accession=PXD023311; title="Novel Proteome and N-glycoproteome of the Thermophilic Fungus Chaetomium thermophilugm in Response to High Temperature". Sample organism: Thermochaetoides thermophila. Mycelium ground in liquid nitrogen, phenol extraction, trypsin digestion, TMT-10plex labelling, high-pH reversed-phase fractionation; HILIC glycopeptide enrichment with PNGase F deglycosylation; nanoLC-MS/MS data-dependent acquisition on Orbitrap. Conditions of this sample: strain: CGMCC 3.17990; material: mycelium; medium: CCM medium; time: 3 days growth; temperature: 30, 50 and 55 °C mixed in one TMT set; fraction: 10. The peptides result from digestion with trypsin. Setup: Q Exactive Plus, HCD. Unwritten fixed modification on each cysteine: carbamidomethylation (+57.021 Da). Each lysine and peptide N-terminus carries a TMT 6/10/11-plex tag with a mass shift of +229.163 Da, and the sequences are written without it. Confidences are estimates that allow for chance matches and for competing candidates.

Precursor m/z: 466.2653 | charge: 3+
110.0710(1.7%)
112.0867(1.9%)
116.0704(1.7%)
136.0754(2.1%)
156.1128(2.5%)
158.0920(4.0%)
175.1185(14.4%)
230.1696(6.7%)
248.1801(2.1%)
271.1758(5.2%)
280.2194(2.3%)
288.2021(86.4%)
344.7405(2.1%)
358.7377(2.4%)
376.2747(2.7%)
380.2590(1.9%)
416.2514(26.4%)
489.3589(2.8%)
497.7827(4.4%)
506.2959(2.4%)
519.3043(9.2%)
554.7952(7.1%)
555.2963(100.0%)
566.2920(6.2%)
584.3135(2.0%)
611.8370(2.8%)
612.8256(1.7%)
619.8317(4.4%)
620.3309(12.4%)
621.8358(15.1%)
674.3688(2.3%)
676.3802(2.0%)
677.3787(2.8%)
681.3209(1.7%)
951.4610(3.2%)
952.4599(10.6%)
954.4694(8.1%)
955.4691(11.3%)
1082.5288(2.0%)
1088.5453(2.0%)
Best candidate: KEDYDLR [high, 99%]
Chemical formula: C56[13C]8H103N13[15N]2O19; Mass error: -1.6 ppm; Bonds covered: 5 of 6; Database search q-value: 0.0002; Protein match: GDP-mannose transporter (CTHT_0023930, G0S534); Protein positions: 5-11; Protein's organism: Chaetomium thermophilum
Peak assignments:
Imm-R-NH3 112.09
Imm-Y 136.08
y1-NH3 158.09
y1 175.12
whole tag 230.17
y2-NH3 271.18
y2 288.20
b2++ 358.74
b3++ 416.25
b4++ 497.78
b5++ 555.30
y4 566.29
b6++ 611.84
y5 681.32